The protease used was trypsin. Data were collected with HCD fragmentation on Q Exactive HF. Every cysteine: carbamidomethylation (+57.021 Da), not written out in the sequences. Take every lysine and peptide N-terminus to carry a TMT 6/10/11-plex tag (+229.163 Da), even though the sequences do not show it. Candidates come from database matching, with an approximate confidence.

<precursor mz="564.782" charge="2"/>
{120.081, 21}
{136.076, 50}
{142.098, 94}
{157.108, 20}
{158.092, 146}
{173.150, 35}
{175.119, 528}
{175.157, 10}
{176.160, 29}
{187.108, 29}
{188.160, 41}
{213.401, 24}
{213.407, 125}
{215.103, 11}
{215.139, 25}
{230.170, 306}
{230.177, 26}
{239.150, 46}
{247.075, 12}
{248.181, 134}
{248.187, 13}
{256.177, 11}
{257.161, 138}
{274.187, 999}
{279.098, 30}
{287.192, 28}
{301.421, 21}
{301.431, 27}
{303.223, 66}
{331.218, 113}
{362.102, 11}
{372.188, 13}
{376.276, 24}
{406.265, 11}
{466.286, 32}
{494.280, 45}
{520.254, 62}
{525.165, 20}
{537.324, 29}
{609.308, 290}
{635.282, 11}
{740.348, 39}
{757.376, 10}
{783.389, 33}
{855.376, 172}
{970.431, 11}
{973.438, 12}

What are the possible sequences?
TYDMDVR, probability 0.99

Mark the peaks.
y1 = 175.119 | y2 = 274.187 | y4 = 520.254 | y5 = 635.282 | b1 = 331.218 | b2 = 494.280 | b3 = 609.308 | b4 = 740.348 | b5 = 855.376 | y1-H2O = 157.108 | y1-NH3 = 158.092 | y2-H2O = 256.177 | y2-NH3 = 257.161 | y3-NH3 = 372.188 | a1 = 303.223 | a2 = 466.286 | internal DV-CO = 187.108 | internal DV = 215.103 | internal DM = 247.075 | internal YD = 279.098 | internal DMD = 362.102 | internal YDMD = 525.165 | Y immonium = 136.076 | intact tag = 230.170

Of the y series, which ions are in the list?
y1, y2, y4 and y5.

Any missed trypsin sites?
Count: 0.